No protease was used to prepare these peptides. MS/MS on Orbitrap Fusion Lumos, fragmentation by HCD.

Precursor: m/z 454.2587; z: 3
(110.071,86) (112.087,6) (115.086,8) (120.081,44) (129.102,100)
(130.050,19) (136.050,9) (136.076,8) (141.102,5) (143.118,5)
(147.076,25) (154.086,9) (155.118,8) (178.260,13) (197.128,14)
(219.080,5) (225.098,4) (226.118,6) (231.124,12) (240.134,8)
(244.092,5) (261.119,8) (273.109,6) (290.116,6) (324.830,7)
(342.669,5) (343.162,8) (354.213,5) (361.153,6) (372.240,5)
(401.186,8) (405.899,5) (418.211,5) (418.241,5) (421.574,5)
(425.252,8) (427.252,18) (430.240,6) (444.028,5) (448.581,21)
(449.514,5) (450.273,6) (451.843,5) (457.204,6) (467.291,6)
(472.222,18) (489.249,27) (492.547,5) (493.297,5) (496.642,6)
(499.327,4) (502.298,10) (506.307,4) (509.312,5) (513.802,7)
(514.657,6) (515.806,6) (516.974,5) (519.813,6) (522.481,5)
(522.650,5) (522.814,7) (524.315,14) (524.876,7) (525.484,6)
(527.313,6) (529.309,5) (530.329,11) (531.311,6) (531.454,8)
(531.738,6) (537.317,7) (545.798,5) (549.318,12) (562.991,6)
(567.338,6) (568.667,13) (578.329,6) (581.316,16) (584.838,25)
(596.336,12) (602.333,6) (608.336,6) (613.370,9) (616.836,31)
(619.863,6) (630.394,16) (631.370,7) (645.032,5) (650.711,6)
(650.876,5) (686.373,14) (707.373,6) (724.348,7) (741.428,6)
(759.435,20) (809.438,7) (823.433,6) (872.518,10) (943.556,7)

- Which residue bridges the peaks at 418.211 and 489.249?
  A difference of 71.038 is observed; it matches alanine (A), residue mass 71.037.

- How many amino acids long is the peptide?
  It has 12 residues.

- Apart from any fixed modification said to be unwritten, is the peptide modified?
  Yes. On the peptide: oxidation on M4.

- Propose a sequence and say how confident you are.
  * KAAM(ox)ALEKKLNQ, confident, 99%

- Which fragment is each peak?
  130.050 y1-17 | 147.076 y1 | 244.092 y2-17 | 261.119 y2 | 290.116 internal AAM(ox) | 354.213 b4-64 | 361.153 internal AAM(ox)A | 401.186 b4-17 | 418.211 b4 | 425.252 b5-64 | 430.240 b8^2+ | 448.581 prec-17^3+ | 472.222 b5-17 | 489.249 b5 | 499.327 internal LEKK | 502.298 y4 | 513.802 y9-64^2+ | 545.798 y9^2+ | 549.318 y10-64^2+ | 581.316 y10^2+ | 584.838 y11-64^2+ | 602.333 b6 | 613.370 y5-17 | 616.836 y11^2+ | 630.394 y5 | 741.428 y6-18 | 759.435 y6 | 872.518 y7 | 943.556 y8